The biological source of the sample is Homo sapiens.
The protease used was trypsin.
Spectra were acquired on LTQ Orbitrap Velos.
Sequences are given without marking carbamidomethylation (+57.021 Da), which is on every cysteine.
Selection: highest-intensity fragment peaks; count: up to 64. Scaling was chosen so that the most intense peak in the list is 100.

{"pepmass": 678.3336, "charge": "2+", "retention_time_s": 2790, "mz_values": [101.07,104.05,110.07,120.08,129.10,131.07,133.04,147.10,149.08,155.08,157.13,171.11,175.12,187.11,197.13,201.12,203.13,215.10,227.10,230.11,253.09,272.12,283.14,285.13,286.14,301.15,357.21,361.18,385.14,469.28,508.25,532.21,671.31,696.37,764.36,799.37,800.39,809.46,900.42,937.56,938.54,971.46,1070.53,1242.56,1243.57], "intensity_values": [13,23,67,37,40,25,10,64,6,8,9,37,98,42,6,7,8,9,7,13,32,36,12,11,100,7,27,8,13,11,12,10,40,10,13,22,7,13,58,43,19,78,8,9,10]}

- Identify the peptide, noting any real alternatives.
  IGDVATQYFADR
Reliability: confident

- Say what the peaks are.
  175.12 is y1, 361.18 is y3, 508.25 is y4, 671.31 is y5, 799.37 is y6, 900.42 is y7, 971.46 is y8, 1070.53 is y9, 1242.56 is y11, 171.11 is b2, 286.14 is b3, 187.11 is int. DV-CO, 215.10 is int. DV, 230.11 is int. TQ, 272.12 is int. GDV, 283.14 is int. ATQ-H2O, 301.15 is int. ATQ, 101.07 is Q immonium, 120.08 is F immonium, 1243.57 is y11 M+1

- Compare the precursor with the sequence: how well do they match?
  From the calculated m/z, 678.3331, an error of +0.7 ppm follows.

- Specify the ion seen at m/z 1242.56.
  m/z 1242.56 is labelled y11, which refers to the last 11 residues (GDVATQYFADR), charge 1+.

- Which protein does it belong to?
  T-complex protein 1 subunit eta (CCT7, Q99832), residues 295 to 306.

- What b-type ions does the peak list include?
  b2 and b3.